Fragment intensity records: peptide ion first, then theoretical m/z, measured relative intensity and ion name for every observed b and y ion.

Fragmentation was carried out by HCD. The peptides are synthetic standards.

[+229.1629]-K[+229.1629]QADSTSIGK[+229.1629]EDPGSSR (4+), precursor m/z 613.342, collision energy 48
* 175.119|13 [y1]
* 262.151|2 [y2]
* 294.218|4 [b1++]
* 349.183|2 [y3]
* 358.247|5 [b2++]
* 393.766|2 [b3++]
* 406.204|2 [y4]
* 451.279|18 [b4++]
* 494.795|4 [b5++]
* 503.257|100 [y5]
* 545.319|5 [b6++]
* 587.428|4 [b1]
* 588.835|5 [b7++]
* 650.037|3 [b12+++]
* 715.487|1 [b2]
* 901.551|3 [b4]
* 1176.662|1 [b7]

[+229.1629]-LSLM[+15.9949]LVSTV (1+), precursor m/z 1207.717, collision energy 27
* 343.254|15 [b1]
* 430.286|12 [b2]
* 543.370|22 [b3]
* 665.354|2 [y6]
* 690.406|29 [b4]
* 803.490|44 [b5]
* 865.470|1 [y8]
* 902.558|100 [b6]
* 989.590|33 [b7]
* 1090.638|27 [b8]

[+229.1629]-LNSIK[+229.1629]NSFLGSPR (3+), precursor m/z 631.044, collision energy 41
* 175.119|100 [y1]
* 272.172|43 [y2]
* 343.254|80 [b1]
* 359.204|13 [y3]
* 416.225|31 [y4]
* 457.297|44 [b2]
* 507.839|28 [b5++]
* 529.309|31 [y5]
* 544.329|64 [b3]
* 564.861|36 [b6++]
* 608.377|69 [b7++]
* 617.859|19 [y9++]
* 657.413|31 [b4]
* 676.378|16 [y6]
* 681.911|68 [b8++]
* 717.917|20 [y11++]
* 738.453|30 [b9++]
* 763.410|33 [y7]
* 766.964|36 [b10++]
* 774.938|43 [y12++]
* 810.480|13 [b11++]
* 877.453|35 [y8]
* 1234.711|14 [y9]

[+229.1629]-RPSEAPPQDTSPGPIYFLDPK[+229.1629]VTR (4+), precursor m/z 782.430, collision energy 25
* 415.276|100 [y5++]
* 604.317|25 [b9++]
* 698.357|25 [b11++]
* 866.503|25 [y13++]
* 1149.584|25 [b19++]

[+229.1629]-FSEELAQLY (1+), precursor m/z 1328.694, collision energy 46
* 182.081|3 [y1]
* 295.165|1 [y2]
* 377.239|68 [b1]
* 464.271|60 [b2]
* 593.313|100 [b3]
* 722.356|80 [b4]
* 835.440|11 [b5]
* 906.477|3 [b6]

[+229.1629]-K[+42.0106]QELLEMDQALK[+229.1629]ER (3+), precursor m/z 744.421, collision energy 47
* 175.119|58 [y1]
* 264.671|8 [b2++]
* 304.162|9 [y2]
* 329.192|10 [b3++]
* 331.213|5 [y3++]
* 385.734|2 [b4++]
* 400.276|71 [b1]
* 423.274|4 [y5++]
* 487.303|27 [y6++]
* 528.334|51 [b2]
* 544.817|3 [y7++]
* 610.337|4 [y8++]
* 657.377|100 [b3]
* 661.419|6 [y3]
* 731.400|2 [y10++]
* 770.461|54 [b4]
* 774.503|6 [y4]
* 845.541|8 [y5]
* 883.545|20 [b5]
* 973.599|17 [y6]
* 1012.588|14 [b6]
* 1088.626|7 [y7]
* 1219.667|8 [y8]
* 1258.655|6 [b8]
* 1348.709|5 [y9]
* 1461.793|3 [y10]
* 1574.877|3 [y11]

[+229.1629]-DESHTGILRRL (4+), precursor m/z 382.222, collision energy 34
* 222.656|1 [y3++]
* 279.198|1 [y4++]
* 288.203|5 [y2]
* 322.538|18 [y8+++]
* 335.740|2 [y5++]
* 345.197|68 [b1]
* 349.669|3 [b4++]
* 351.549|9 [y9+++]
* 364.250|31 [y6++]
* 400.193|4 [b5++]
* 413.561|2 [b9+++]
* 414.774|100 [y7++]
* 428.704|7 [b6++]
* 465.595|1 [b10+++]
* 474.240|51 [b2]
* 483.304|16 [y8++]
* 485.246|2 [b7++]
* 526.820|6 [y9++]
* 561.272|36 [b3]
* 591.341|2 [y10++]

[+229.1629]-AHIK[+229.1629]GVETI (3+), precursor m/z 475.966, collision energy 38
* 132.102|24 [y1]
* 219.637|21 [b2++]
* 233.150|27 [y2]
* 276.179|4 [b3++]
* 301.207|24 [b1]
* 438.266|100 [b2]
* 454.808|40 [b4++]
* 483.318|64 [b5++]
* 532.853|39 [b6++]
* 551.350|7 [b3]
* 597.374|64 [b7++]
* 647.898|9 [b8++]
* 875.540|4 [y6]

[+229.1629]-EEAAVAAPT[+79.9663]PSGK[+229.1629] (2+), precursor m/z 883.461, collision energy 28
* 359.213|8 [b1]
* 376.276|57 [y1]
* 433.297|8 [y2]
* 488.255|8 [b2]
* 559.292|9 [b3]
* 617.382|100 [y4]
* 630.330|22 [b4]
* 729.398|42 [b5]
* 800.435|40 [b6]
* 871.472|95 [b7]
* 895.449|18 [y6]
* 966.486|7 [y7]
* 1037.523|7 [y8]
* 1207.629|3 [y10]

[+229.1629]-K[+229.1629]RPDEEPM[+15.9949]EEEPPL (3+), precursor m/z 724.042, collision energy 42
* 229.155|100 [y2]
* 326.207|63 [y3]
* 372.268|2 [b2++]
* 478.308|31 [b4++]
* 542.829|8 [b5++]
* 587.428|2 [b1]
* 607.351|17 [b6++]
* 655.877|6 [b7++]
* 729.395|3 [b8++]
* 793.916|2 [b9++]
* 858.437|1 [b10++]
* 955.609|2 [b4]
* 1213.694|1 [b6]

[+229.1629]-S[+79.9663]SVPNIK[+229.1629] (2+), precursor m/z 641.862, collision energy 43
* 350.731|4 [y4++]
* 376.276|66 [y1]
* 397.169|15 [b1]
* 484.201|5 [b2]
* 489.360|29 [y2]
* 583.269|6 [b3]
* 603.403|13 [y3]
* 700.456|100 [y4]
* 799.524|6 [y5]
* 886.556|3 [y6]